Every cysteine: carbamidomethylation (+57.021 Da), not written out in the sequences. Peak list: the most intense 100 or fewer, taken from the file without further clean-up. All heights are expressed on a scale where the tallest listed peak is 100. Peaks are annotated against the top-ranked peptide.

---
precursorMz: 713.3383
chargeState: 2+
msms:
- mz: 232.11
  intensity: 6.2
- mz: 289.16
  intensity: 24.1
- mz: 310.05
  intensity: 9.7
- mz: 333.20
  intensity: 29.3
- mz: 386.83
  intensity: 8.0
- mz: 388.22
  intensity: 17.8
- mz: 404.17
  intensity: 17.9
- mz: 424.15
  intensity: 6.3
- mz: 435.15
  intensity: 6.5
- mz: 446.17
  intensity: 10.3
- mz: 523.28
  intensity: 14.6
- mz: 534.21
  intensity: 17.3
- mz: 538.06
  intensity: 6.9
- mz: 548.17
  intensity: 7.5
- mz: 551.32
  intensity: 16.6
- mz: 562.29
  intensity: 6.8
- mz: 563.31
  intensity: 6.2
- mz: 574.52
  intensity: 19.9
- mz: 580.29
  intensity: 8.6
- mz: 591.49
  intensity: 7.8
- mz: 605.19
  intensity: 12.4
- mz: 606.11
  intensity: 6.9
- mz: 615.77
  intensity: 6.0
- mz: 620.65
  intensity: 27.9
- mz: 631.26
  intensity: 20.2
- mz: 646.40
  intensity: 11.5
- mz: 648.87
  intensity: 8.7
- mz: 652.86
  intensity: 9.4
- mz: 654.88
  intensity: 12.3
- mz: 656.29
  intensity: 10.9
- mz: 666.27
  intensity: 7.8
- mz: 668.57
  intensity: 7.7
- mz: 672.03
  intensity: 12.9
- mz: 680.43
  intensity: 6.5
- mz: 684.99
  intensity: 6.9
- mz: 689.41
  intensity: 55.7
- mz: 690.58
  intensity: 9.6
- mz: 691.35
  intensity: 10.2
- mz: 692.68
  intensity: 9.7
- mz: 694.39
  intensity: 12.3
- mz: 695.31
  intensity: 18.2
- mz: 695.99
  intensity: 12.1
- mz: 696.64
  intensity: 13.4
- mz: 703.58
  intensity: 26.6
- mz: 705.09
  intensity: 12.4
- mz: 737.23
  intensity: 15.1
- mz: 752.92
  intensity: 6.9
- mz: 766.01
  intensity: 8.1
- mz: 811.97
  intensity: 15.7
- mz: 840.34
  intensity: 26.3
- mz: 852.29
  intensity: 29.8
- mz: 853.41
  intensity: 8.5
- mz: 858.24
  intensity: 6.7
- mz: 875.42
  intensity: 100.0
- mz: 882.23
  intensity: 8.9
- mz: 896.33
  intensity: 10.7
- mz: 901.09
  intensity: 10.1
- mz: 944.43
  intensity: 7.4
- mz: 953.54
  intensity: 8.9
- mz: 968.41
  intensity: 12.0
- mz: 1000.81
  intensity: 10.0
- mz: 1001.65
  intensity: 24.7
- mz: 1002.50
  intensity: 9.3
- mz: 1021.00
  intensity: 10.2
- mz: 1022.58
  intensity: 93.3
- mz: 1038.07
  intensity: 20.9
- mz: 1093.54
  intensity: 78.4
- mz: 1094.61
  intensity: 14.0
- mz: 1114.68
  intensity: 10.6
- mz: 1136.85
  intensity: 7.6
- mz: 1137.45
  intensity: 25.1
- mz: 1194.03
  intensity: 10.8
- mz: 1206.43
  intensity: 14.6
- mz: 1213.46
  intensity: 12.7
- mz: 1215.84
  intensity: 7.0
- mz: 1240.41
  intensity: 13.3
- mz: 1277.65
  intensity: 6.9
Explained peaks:
232.11 y2
289.16 y3
333.20 b3
388.22 y4
404.17 b4
523.28 a5
534.21 b5-NH3
551.32 b5
574.52 y5
656.29 y11++
689.41 y6
690.58 y6 13C
737.23 b6
852.29 b7
853.41 b7 13C
875.42 y7
1022.58 y8
1093.54 y9
1094.61 y9 13C
1137.45 b9
1240.41 y10
Leading candidate: NAFAFWDWVGGR
Assignment confidence: 0.99
Elemental formula: C69H88N18O16; Calculated monoisotopic mass: 1424.6626 Da; Precursor mass error: -0.4 ppm; Bonds covered: 10 of 11; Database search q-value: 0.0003; Stretches of unproven order: G11-R12

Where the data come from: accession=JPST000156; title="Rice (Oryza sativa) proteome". Taxon: Oryza sativa. Experimental condition: material: undifferentiated cultured cells; extract: tryptic digest. Proteolytic enzyme: trypsin. Measurements were performed with LTQ Orbitrap as the instrument. Fragment tolerance: 0.5 m/z.